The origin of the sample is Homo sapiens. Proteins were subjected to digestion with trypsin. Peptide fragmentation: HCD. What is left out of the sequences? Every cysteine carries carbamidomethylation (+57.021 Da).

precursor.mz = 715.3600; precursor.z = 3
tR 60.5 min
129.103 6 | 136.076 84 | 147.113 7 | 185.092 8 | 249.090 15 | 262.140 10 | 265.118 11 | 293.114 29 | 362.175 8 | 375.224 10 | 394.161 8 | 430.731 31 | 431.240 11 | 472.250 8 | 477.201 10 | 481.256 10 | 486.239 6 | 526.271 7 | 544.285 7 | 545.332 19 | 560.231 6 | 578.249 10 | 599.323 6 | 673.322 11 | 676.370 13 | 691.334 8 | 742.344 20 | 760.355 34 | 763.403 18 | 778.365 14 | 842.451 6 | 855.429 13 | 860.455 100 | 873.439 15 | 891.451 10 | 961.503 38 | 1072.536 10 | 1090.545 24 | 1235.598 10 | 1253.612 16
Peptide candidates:
1. M[Oxidation]TLDTLSIYETPSMGLLDK, 0.90
PTMs: oxidation on M1
Calculated mass: 2143.0429 Da
Share of listed intensity explained: 90%
Bond coverage: 16 of 18
Protein: Eukaryotic translation initiation factor 3 subunit B (EIF3B, P55884)
Ions assigned: y1-H2O+ = 129.10 | immonium Y = 136.08 | y1+ = 147.11 | b2-CH4SO+ = 185.09 | b2+ = 249.09 | y2+ = 262.14 | YE-CO internal = 265.12 | YE internal = 293.11 | b3+ = 362.18 | y3+ = 375.22 | YET internal = 394.16 | y8++ = 430.73 | y9-H2O++ = 472.25 | b4+ = 477.20 | y9++ = 481.26 | PSMGL internal = 486.24 | y5+ = 545.33 | b5+ = 578.25 | PSMGLL internal = 599.32 | b6-H2O+ = 673.32 | y6+ = 676.37 | b6+ = 691.33 | b7-H2O+ = 760.36 | y7+ = 763.40 | b7+ = 778.37 | y8-H2O+ = 842.45 | y8+ = 860.46 | b8-H2O+ = 873.44 | b8+ = 891.45 | y9+ = 961.50 | y10-H2O+ = 1072.54 | y10+ = 1090.55 | y11-H2O+ = 1235.60 | y11+ = 1253.61